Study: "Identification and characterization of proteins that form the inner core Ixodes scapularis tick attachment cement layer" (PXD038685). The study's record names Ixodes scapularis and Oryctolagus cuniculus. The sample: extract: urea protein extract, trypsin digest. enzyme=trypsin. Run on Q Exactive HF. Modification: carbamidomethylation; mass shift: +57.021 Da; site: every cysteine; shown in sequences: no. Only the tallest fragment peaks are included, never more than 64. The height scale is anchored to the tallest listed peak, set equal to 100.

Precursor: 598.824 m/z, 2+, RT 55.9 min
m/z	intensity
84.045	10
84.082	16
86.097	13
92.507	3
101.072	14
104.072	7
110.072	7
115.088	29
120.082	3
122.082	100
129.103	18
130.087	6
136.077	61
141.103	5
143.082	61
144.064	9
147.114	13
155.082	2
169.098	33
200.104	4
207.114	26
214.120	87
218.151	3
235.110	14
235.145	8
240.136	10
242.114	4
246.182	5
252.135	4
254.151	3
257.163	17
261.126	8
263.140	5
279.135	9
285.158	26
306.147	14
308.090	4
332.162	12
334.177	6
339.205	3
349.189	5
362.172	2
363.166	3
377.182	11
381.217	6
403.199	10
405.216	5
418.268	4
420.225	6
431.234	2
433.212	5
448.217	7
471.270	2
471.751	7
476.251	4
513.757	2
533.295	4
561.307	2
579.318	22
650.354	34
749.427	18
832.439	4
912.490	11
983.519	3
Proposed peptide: AAAAYVAPTYAK
Conf.: 0.99
Mods: none; Chemical formula: C56H85N13O16; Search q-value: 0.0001; From protein: Cuticle protein, putative (IscW_ISCW016311, B7P5Q6); Position in protein: 133-144; Protein's organism: Ixodes scapularis; Order taken from the database: P8-T9
Fragment annotation:
84.045	10	?
84.082	16	immonium K-NH3
86.097	13	?
92.507	3	?
101.072	14	?
104.072	7	?
110.072	7	?
115.088	29	a2
120.082	3	?
122.082	100	?
129.103	18	y1-H2O
130.087	6	y1-NH3
136.077	61	immonium Y
141.103	5	int AP-CO
143.082	61	b2
144.064	9	?
147.114	13	y1
155.082	2	?
169.098	33	int AP
200.104	4	?
207.114	26	int AY-CO
214.120	87	b3
218.151	3	y2
235.110	14	int AY
235.145	8	int YV-CO
240.136	10	?
242.114	4	?
246.182	5	?
252.135	4	?
254.151	3	?
257.163	17	a4
261.126	8	?
263.140	5	int YV
279.135	9	?
285.158	26	b4
306.147	14	int AAY
308.090	4	?
332.162	12	?
334.177	6	int AYV
339.205	3	?
349.189	5	?
362.172	2	int PTY
363.166	3	?
377.182	11	int AAAY
381.217	6	y3
403.199	10	?
405.216	5	int AAYV
418.268	4	?
420.225	6	a5
431.234	2	int YVAP
433.212	5	int APTY
448.217	7	b5
471.270	2	?
471.751	7	?
476.251	4	?
513.757	2	?
533.295	4	?
561.307	2	y5-H2O
579.318	22	y5
650.354	34	y6
749.427	18	y7
832.439	4	?
912.490	11	y8
983.519	3	y9